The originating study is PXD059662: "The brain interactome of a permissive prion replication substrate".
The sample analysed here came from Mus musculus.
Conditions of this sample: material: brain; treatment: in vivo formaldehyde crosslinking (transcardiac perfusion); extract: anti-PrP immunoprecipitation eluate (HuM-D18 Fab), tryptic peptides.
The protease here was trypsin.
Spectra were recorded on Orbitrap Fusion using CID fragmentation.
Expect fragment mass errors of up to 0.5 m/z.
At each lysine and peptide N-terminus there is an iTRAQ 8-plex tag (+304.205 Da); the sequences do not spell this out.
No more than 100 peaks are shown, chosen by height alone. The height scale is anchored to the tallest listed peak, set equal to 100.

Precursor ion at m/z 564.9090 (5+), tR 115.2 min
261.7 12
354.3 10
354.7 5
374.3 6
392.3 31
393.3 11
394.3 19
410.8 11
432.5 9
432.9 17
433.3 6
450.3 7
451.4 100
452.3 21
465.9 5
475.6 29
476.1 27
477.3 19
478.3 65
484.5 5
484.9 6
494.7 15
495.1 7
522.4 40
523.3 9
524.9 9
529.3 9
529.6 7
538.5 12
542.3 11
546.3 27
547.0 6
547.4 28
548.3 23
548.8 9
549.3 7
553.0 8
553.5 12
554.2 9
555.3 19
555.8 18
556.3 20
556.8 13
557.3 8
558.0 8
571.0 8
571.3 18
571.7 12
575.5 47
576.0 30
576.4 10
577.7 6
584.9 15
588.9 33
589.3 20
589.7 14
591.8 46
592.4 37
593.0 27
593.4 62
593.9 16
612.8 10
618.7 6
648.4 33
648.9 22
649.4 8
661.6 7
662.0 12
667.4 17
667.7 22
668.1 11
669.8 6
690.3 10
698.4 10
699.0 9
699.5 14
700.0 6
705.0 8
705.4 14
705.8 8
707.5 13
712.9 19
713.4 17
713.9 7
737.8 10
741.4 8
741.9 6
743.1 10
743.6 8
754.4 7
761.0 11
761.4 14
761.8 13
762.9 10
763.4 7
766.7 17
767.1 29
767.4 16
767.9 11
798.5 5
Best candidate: LGEHNIDVLEGNEQFINAAK isolated at M+1 - 85%
Monoisotopic mass: 2818.5075 Da | Matched intensity: 22% | Protein: Trypsin (P00761) | Position in protein: 58-77 | Measured neutral mass: 2819.509 Da (M+1 peak)
Fragment ions:
y1	451.4
y1 isotope	452.3
y2	522.4
y2 isotope	523.3
b8^2+	591.8
y3	593.4
b9^2+	648.4
y10^2+	698.4
y4	707.5
b10^2+	712.9
b12^2+	798.5